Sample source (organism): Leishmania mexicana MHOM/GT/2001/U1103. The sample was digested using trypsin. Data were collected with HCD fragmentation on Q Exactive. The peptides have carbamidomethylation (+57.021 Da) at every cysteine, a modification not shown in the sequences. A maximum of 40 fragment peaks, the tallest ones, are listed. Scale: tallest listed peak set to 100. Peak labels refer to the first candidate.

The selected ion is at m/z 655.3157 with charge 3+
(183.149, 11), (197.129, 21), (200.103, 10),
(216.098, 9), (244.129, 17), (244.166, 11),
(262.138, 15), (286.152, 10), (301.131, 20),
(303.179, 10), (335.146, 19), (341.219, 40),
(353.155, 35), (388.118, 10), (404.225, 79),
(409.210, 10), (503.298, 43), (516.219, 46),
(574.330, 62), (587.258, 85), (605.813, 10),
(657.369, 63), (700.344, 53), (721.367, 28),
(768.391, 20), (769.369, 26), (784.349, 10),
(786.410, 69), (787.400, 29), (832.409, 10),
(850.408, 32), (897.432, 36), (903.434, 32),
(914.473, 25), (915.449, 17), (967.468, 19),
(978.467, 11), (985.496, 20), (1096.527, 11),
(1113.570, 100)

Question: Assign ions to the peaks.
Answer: 303.18 [y2] | 404.23 [y3] | 503.30 [y4] | 574.33 [y5] | 721.37 [y6] | 850.41 [y7] | 978.47 [y8] | 216.10 [b2] | 353.16 [b3] | 516.22 [b4] | 587.26 [b5] | 700.34 [b6] | 286.15 [y2-NH3] | 657.37 [y6-CH4SO] | 786.41 [y7-CH4SO] | 832.41 [y7-H2O] | 914.47 [y8-CH4SO] | 1113.57 [y10-CH4SO] | 335.15 [b3-H2O] | 769.37 [b7-H2O] | 897.43 [b8-H2O] | 1096.53 [b10-H2O] | 200.10 [int. QA] | 301.13 [int. HY]

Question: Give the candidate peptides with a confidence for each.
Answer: NTHYALSQAQEM(+15.99)AVTQR, probability 99%

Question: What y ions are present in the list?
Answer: y2, y3, y4, y5, y6, y7 and y8.